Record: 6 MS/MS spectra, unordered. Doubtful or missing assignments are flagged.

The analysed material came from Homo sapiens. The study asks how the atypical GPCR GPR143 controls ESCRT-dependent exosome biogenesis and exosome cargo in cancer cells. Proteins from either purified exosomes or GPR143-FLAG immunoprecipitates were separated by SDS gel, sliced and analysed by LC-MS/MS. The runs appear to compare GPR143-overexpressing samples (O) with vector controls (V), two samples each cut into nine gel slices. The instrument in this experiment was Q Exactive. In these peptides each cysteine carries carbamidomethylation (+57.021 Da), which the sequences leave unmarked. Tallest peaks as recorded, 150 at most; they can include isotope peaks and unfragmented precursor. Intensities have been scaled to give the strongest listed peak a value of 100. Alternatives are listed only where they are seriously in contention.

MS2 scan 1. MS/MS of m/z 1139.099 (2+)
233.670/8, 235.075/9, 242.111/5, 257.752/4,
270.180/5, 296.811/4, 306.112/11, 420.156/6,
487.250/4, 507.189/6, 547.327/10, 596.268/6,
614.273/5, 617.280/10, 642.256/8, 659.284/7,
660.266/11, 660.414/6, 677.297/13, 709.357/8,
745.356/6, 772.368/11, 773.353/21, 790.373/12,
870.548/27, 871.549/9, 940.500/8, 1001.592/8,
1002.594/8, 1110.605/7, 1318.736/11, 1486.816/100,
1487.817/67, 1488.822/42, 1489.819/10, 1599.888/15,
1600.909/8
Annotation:
1486.816: y14
1487.817: y14 13C
1488.822: y14 13C2
870.548: y8
773.353: b8-NH3
1599.888: y15
677.297: b7
790.373: b8
660.266: b7-NH3
306.112: b3
772.368: b8-H2O
1318.736: y12
547.327: y5
1489.819: y14 13C3
617.280: internal PASMVM
235.075: b2
871.549: y8 13C
1002.594: y9 13C
1600.909: y15 13C
1001.592: y9
659.284: b7-H2O
660.414: y6
420.156: b4
507.189: b5
242.111: b3-CH4SO
270.180: internal GLV
Proposed peptide: M[Oxidation]SANSGLLPASMVMPLLGLVMK at M+1
Reliability: 99%
Elemental formula: C99H174N24O28S4; Protein match: Dolichol kinase (DOLK, Q9UPQ8); Species: Homo sapiens; Residues the ladder does not order: M1-S2, G6-L7, P9-A10, S11-V13, P15-L16, G18-K22

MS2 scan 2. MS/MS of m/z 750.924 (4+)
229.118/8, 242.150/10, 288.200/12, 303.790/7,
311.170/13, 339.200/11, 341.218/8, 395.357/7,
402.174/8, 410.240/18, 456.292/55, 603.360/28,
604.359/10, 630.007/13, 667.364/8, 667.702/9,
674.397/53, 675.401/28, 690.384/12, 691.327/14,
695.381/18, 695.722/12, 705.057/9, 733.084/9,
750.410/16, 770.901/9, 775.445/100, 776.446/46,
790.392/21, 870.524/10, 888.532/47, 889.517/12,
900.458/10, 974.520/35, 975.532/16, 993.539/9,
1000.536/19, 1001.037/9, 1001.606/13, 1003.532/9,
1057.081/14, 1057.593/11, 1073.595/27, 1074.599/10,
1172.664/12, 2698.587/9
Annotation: none made
Proposed peptide: no confident match

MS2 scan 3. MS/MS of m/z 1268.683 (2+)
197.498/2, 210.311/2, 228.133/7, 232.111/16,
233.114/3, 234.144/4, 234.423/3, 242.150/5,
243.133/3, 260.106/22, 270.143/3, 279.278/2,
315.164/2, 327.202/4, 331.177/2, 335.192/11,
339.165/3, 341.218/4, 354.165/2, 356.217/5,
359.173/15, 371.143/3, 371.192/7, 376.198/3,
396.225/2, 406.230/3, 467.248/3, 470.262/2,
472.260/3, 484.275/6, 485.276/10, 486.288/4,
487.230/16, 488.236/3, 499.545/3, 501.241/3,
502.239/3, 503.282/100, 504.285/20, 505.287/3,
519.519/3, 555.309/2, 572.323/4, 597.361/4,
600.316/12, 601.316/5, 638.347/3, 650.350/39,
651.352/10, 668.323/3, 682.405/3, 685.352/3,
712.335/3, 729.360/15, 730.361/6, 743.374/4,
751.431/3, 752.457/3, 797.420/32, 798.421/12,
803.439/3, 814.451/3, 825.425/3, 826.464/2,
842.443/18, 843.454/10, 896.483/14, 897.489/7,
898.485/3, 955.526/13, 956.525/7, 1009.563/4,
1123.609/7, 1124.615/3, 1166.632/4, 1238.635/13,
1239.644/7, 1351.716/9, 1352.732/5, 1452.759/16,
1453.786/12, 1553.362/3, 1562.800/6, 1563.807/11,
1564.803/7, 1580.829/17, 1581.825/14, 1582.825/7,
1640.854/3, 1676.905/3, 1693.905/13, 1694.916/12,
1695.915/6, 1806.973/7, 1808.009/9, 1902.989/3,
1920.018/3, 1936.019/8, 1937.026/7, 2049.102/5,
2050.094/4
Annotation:
503.282: y5
650.350: y6
797.420: y7
260.106: b2
504.285: y5 13C
842.443: b7
1580.829: y14
487.230: b4
1452.759: y13
232.111: a2
729.360: b6
359.173: b3
896.483: y8
1581.825: y14 13C
1238.635: y11
955.526: b8
1693.905: y15
1694.916: y15 13C
600.316: b5
798.421: y7 13C
1453.786: y13 13C
335.192: y3
1563.807: y14-NH3
843.454: b7 13C
485.276: y5-H2O
651.352: y6 13C
1351.716: y12
1936.019: y17
1806.973: y16
897.489: y8 13C
1937.026: y17 13C
1564.803: y14-NH3 13C
228.133: internal VQ
1123.609: y10
1239.644: y11 13C
371.192: internal QLE
956.525: b8 13C
1582.825: y14 13C2
484.275: internal QLEL
730.361: b6 13C
1562.800: y14-H2O
1695.915: y15 13C2
1352.732: y12 13C
242.150: internal QL
601.316: b5 13C
2049.102: y18
356.217: internal LEL
572.323: a5
234.144: y2
1166.632: b10-H2O
327.202: internal VVQ
2050.094: y18 13C
1009.563: y9
486.288: y5-H2O 13C
341.218: internal VQL
825.425: b7-NH3
270.143: internal PAT
712.335: b6-NH3
1676.905: y15-NH3
406.230: y4
898.485: y8 13C2
243.133: internal LE
488.236: b4 13C
233.114: a2 13C
1124.615: y10 13C
814.451: a7
505.287: y5 13C2
470.262: internal VQLE
331.177: a3
Proposed peptide: CVVQLELIQTIDNIVFFPATSK at M+1
Reliability: 99%
Elemental formula: C116H187N27O34S; Protein match: Brefeldin A-inhibited guanine nucleotide-exchange protein 1 (ARFGEF1, Q9Y6D6); Species: Homo sapiens; Residues the ladder does not order: C1-V2, S21-K22

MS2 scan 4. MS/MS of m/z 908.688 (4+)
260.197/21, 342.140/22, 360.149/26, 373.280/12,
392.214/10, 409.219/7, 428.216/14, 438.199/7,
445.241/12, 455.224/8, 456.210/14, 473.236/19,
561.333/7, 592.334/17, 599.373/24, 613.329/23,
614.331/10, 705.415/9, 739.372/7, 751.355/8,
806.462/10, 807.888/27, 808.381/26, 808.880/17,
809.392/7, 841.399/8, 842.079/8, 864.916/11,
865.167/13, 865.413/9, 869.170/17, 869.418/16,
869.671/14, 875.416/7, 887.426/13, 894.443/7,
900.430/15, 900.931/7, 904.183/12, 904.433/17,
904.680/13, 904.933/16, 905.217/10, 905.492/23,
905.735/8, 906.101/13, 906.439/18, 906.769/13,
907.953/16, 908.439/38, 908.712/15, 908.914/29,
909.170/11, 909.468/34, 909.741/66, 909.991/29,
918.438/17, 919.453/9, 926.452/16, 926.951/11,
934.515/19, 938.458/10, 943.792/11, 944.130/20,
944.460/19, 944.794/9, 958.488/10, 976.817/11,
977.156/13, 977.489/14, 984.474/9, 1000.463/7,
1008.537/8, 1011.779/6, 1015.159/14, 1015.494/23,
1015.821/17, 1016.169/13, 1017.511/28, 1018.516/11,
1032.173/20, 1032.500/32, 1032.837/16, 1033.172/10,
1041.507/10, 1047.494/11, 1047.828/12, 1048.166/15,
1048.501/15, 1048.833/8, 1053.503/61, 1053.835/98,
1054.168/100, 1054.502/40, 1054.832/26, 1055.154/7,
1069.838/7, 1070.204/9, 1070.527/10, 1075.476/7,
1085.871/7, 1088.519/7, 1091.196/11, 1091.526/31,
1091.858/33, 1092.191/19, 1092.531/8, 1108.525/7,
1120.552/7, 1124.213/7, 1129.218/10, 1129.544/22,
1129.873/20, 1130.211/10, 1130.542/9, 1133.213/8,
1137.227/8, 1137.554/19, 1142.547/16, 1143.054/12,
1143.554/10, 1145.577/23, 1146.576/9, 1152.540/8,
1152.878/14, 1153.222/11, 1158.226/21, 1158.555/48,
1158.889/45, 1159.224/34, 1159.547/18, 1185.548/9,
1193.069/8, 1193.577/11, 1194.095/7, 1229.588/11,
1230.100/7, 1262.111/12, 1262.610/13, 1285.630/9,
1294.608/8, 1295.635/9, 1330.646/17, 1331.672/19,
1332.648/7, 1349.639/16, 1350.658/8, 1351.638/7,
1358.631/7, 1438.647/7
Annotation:
1054.168: y27+++ 13C2
1053.835: y27+++ 13C
1053.503: y27+++
1158.555: y30+++ 13C
1158.889: y30+++ 13C2
1054.502: y27+++ 13C3
908.439: precursor++++
1159.224: y30+++ 13C3
1091.526: b11-H2O
360.149: b4
599.373: y5
1015.494: y26+++ 13C
342.140: b4-H2O
1129.544: y29+++ 13C
1158.226: y30+++
260.197: y2
944.130: y24+++ 13C
1129.873: y29+++ 13C2
944.460: y24+++ 13C2
473.236: b5
906.439: y23+++ 13C
1015.821: y26+++ 13C2
904.433: precursor-NH3++++ 13C
926.452: y15++
1142.547: y19++
904.933: precursor-NH3++++ 13C3
1349.639: y11
1015.159: y26+++
977.489: y25+++ 13C2
456.210: b5-NH3
904.680: precursor-NH3++++ 13C2
977.156: y25+++ 13C
1016.169: y26+++ 13C3
906.769: y23+++ 13C2
906.101: y23+++
373.280: y3
904.183: precursor-NH3++++
1143.054: y19++ 13C
445.241: a5
926.951: y15++ 13C
976.817: y25+++
943.792: y24+++
1091.196: y28+++
1193.577: y20++ 13C
1143.554: y19++ 13C2
1130.211: y29+++ 13C3
1129.218: y29+++
944.794: y24+++ 13C3
1285.630: y11-CH4SO
1350.658: y11 13C
1193.069: y20++
455.224: b5-H2O
841.399: y21+++
1092.531: b11-H2O 13C
739.372: y12++
1194.095: y20++ 13C2
894.443: y15-CH4SO++
1358.631: y23++
Proposed peptide: SASNIDDVLGHHTGFLDTCLKDCM[Oxidation]LTNPELLK at M+1
Reliability: 99%
Elemental formula: C154H248N42O53S3; Protein match: Gamma-tubulin complex component 2 (TUBGCP2, Q9BSJ2); Species: Homo sapiens; Residues the ladder does not order: S1-A2, G10-H11, G14-D17, T18-L20, D22-N27, P28-E29, L31-K32

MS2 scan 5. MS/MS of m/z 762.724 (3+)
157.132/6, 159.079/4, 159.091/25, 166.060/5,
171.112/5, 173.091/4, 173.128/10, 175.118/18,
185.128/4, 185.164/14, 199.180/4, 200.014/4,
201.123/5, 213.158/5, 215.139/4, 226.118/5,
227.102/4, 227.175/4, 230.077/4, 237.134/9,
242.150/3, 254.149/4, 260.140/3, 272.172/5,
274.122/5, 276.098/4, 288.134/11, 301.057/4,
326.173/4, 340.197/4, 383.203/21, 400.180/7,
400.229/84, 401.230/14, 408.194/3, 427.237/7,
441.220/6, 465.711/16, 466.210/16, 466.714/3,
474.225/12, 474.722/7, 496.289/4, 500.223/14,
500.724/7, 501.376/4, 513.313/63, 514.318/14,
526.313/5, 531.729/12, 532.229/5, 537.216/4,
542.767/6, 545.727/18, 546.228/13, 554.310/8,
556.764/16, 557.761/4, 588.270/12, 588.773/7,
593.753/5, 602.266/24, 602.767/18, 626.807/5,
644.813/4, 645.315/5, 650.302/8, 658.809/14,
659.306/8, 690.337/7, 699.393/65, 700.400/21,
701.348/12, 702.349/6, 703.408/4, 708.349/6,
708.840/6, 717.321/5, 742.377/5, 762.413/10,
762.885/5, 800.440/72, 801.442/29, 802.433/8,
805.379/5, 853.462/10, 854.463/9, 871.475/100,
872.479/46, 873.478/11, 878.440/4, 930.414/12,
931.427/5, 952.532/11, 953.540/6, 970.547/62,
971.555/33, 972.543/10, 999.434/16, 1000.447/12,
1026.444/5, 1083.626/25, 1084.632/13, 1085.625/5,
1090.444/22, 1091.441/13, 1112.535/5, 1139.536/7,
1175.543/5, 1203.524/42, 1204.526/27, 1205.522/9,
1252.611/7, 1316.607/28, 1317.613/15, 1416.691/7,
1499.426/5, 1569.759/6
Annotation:
871.475: y7
400.229: y3
800.440: y6
699.393: y5
513.313: y4
970.547: y8
872.479: y7 13C
1203.524: b10
971.555: y8 13C
801.442: y6 13C
1316.607: b11
1204.526: b10 13C
159.091: imm W
1083.626: y9
602.266: b10++
1090.444: b9
383.203: y3-NH3
700.400: y5 13C
175.118: y1
602.767: b10++ 13C
545.727: b9++
465.711: b8++
466.210: b8++ 13C
1317.613: b11 13C
185.164: internal LV-CO
514.318: y4 13C
658.809: b11++
401.230: y3 13C
546.228: b9++ 13C
1091.441: b9 13C
1084.632: y9 13C
701.348: b6
930.414: b8
873.478: y7 13C2
952.532: y8-H2O
288.134: internal TW
972.543: y8 13C2
853.462: y7-H2O
1205.522: b10 13C2
854.463: y7-H2O 13C
237.134: b2
554.310: b5
659.306: b11++ 13C
802.433: y6 13C2
650.302: b11-NH3++
1252.611: b11-CH4SO
427.237: y7-H2O++
1139.536: b10-CH4SO
708.349: b12++
708.840: b12++ 13C
953.540: y8-H2O 13C
441.220: b4
702.349: b6 13C
1569.759: b14-H2O
213.158: internal LV
226.118: internal PQ
171.112: internal VA
1085.625: y9 13C2
593.753: b10-NH3++
1175.543: a10
526.313: a5
274.122: internal CL
931.427: b8 13C
1026.444: b9-CH4SO
199.180: internal LL-CO
173.091: internal AT
230.077: internal ND
537.216: b9-NH3++
227.175: internal LL
496.289: y4-NH3
408.194: b7++
466.714: b8++ 13C2
260.140: internal TW-CO
Proposed peptide: VHGFLM[Oxidation]NDCLLVATWLPQR
Reliability: 99%
Elemental formula: C103H160N28O27S2; Protein match: Exocyst complex component 8 (EXOC8, Q8IYI6); Species: Homo sapiens; Residues the ladder does not order: V1-H2, G3-F4, P17-Q18

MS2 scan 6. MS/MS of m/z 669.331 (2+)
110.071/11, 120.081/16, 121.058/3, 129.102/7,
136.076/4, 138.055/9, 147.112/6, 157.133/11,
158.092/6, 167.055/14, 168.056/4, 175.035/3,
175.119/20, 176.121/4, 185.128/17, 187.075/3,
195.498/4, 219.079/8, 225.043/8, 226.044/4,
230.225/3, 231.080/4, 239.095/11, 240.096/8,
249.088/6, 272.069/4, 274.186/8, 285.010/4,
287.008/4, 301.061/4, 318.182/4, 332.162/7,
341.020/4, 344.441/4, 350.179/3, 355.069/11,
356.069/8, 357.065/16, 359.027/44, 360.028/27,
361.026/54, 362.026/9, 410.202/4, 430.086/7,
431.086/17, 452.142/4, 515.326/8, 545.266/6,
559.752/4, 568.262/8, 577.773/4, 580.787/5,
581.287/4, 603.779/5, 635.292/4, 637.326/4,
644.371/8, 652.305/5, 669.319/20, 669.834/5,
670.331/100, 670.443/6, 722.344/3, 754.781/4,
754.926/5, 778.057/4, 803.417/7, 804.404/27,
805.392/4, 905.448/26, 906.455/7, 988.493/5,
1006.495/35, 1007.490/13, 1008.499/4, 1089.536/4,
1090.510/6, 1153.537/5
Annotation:
1006.495: y8
804.404: y6
905.448: y7
175.119: y1
185.128: b2
1007.490: y8 13C
157.133: a2
568.262: y9-H2O++
644.371: y5
274.186: y2
515.326: y4
332.162: b3
906.455: y7 13C
158.092: y1-NH3
1153.537: y9
603.779: y10-H2O++
988.493: y8-H2O
1089.536: y9-CH4SO
637.326: precursor-CH4SO++
1008.499: y8 13C2
176.121: y1 13C
Proposed peptide: IAM[Oxidation]TTCEQIVR
Reliability: 99%
Elemental formula: C54H96N16O19S2; Protein match: CCR4-NOT transcription complex subunit 1 (CNOT1, A5YKK6); Species: Homo sapiens; Residues the ladder does not order: I1-A2, Q8-I9